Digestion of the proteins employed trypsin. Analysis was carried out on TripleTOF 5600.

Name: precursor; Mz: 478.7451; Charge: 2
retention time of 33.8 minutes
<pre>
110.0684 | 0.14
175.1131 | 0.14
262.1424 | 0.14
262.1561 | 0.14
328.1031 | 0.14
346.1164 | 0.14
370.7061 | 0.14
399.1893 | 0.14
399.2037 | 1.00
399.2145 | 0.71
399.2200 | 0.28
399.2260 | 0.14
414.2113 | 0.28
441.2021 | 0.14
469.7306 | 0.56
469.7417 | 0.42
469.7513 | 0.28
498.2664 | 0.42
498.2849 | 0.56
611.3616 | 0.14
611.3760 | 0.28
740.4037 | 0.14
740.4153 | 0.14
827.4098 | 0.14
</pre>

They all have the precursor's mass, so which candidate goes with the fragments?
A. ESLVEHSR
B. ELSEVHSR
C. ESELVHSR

Choose C, ESELVHSR. The counts of b and y ions that match are 4 for A, 3 for B and 6 for C.

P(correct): 99%
Fragment assignments: 262.16 is y2 +SR, 399.21 is y3 +H, 498.28 is y4 +V, 611.36 is y5 +L, 740.40 is y6 +E, 370.71 is y6^2, 441.20 is b4-H2O, 469.74 is prec-H2O^2, 110.07 is H immonium